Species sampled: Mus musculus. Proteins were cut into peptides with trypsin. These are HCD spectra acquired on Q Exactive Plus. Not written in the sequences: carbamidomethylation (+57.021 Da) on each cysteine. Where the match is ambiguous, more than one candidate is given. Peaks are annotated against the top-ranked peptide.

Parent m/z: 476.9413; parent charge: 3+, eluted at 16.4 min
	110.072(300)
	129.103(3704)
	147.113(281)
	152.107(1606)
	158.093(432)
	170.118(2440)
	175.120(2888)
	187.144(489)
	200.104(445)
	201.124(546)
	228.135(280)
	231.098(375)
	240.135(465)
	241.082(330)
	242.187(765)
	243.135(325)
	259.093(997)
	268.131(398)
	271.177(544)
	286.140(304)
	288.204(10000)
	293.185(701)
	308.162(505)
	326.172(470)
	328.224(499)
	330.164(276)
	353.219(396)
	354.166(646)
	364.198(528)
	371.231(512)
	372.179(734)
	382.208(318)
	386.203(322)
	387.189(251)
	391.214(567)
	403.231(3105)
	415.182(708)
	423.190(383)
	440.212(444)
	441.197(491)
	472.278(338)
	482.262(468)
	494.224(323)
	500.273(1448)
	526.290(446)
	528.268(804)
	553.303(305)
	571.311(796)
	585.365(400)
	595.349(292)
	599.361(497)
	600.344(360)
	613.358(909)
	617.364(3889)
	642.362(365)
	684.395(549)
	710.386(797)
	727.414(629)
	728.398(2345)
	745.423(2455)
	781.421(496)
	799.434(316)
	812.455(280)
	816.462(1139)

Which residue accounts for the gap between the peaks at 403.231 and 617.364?
Taking the difference yields 214.133, in agreement with lysine (K) with hydroxyisobutyrylation, residue mass 214.132.

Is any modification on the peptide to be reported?
Yes. Modification entry: hydroxyisobutyrylation on K8.

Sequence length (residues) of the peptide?
11 residues.

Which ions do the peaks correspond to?
| m/z | ion |
|---|---|
| 288.204 | y2+ |
| 617.364 | y4+ |
| 403.231 | y3+ |
| 175.120 | y1+ |
| 745.423 | y5+ |
| 728.398 | y5-NH3+ |
| 500.273 | b4+ |
| 816.462 | y6+ |
| 259.093 | internal EE |
| 613.358 | b5+ |
| 571.311 | b9++ |
| 242.187 | b2+ |
| 372.179 | internal EEL |
| 354.166 | internal EEL-H2O |
| 727.414 | y5-H2O+ |
| 684.395 | b6+ |
| 271.177 | y2-NH3+ |
| 371.231 | b3+ |
| 482.262 | b4-H2O+ |
| 200.104 | internal AQ |
| 158.093 | y1-NH3+ |
| 585.365 | a5+ |
| 353.219 | b3-H2O+ |
| 231.098 | internal EE-CO |
| 472.278 | a4+ |
| 241.082 | internal EE-H2O |
| 243.135 | internal EL |
| 386.203 | y3-NH3+ |
| 799.434 | y6-NH3+ |
| 595.349 | b5-H2O+ |
| 812.455 | b7+ |
| 387.189 | internal KEE |

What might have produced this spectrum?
{"LKEELAQK[hydroxyisobutyryl]DIR": "90%"}

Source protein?
Coronin-2B (Coro2b, Q8BH44), residues 452 to 462.